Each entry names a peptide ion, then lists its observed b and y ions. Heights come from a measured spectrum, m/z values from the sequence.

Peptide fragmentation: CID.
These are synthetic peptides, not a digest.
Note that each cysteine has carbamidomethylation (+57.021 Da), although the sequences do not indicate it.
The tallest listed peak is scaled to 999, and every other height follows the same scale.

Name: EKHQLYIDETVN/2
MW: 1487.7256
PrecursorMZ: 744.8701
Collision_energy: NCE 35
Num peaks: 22
232.129 20 y2
333.177 10 y3
456.751 30 b7++
462.219 40 y4
523.262 50 b4
577.246 60 y5
578.785 30 b9++
616.301 30 y10++
629.309 140 b10++
636.346 140 b5
678.843 999 b11++
680.349 70 y11++
690.330 100 y6
799.410 70 b6
853.394 140 y7
912.494 180 b7
966.478 70 y8
1027.521 140 b8
1094.536 30 y9
1156.563 50 b9
1231.595 90 y10
1257.611 40 b10

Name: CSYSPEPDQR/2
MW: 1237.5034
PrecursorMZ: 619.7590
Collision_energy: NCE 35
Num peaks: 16
248.070 80 b2
303.178 150 y2
371.180 50 y6++
411.133 190 b3
414.696 10 y7++
496.228 20 y8++
498.165 330 b4
515.257 330 y4
595.218 10 b5
644.300 30 y5
724.261 160 b6
741.353 999 y6
828.385 440 y7
936.340 110 b8
991.448 190 y8
1064.399 20 b9

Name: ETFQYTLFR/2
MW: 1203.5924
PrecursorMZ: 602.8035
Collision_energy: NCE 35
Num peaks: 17
175.119 50 y1
231.098 30 b2
322.187 579 y2
378.166 20 b3
414.224 60 y6++
435.271 490 y3
487.758 719 y7++
506.225 50 b4
536.319 869 y4
538.282 20 y8++
669.288 60 b5
699.382 999 y5
770.336 40 b6
827.441 200 y6
883.420 50 b7
974.509 180 y7
1030.488 30 b8

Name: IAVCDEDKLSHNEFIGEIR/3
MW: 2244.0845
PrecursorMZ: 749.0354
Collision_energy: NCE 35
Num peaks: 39
284.197 40 b3
288.203 310 y2
417.246 20 y3
444.228 30 b4
466.213 10 b8++
474.267 190 y4
557.786 160 y9++
559.254 50 b5
566.271 20 b10++
587.351 200 y5
601.302 60 y10++
634.801 50 b11++
657.844 60 y11++
688.297 490 b6
691.822 140 b12++
721.891 539 y12++
734.420 310 y6
756.343 10 b13++
779.405 100 y13++
803.324 160 b7
829.878 140 b14++
843.926 90 y14++
863.462 200 y7
886.420 130 b15++
901.439 500 y15++
914.930 40 b16++
931.419 40 b8
977.505 300 y8
979.452 519 b17++
981.455 999 y16++
1030.989 709 y17++
1035.994 20 b18++
1044.503 60 b9
1066.507 190 y18++
1114.564 60 y9
1131.535 80 b10
1201.596 50 y10
1268.594 20 b11
1314.680 20 y11

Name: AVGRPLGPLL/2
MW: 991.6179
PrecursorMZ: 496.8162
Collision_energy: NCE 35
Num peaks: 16
171.113 60 b2
342.239 70 y3
374.727 120 b8++
383.253 10 y7++
384.235 90 b4
399.260 80 y4
411.763 80 y8++
431.269 999 b9++
461.298 40 y9++
481.288 10 b5
594.372 100 b6
609.397 70 y6
651.394 100 b7
765.498 20 y7
822.520 350 y8
861.531 70 b9

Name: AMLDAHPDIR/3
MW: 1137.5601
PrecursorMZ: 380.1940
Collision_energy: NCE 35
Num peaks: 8
175.119 100 y1
203.085 90 b2
288.203 50 y2
354.693 50 y6++
412.206 80 y7++
431.196 10 b4
468.749 999 y8++
534.269 40 y9++

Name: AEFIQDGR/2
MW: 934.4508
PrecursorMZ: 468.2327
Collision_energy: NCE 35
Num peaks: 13
201.087 370 b2
232.140 130 y2
294.659 10 y5++
347.167 180 y3
348.155 280 b3
368.193 589 y6++
432.714 170 y7++
461.239 200 b4
475.226 320 y4
588.310 340 y5
589.298 300 b5
704.325 110 b6
735.378 999 y6

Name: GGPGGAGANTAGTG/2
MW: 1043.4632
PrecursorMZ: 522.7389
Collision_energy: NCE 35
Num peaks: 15
234.108 454 y3
269.124 182 b4
305.146 272 y4
326.146 182 b5
397.183 727 b6
406.193 727 y5
454.204 91 b7
591.273 91 y7
639.284 635 b9
648.295 635 y8
719.332 454 y9
740.332 272 b10
776.353 182 y10
811.369 999 b11
868.391 272 b12

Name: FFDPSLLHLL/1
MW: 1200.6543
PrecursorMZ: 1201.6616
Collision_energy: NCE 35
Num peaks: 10
382.245 60 y3
495.329 40 y4
608.413 20 y5
695.445 40 y6
707.340 40 b6
792.498 669 y7
820.424 160 b7
907.525 40 y8
957.483 599 b8
1070.567 999 b9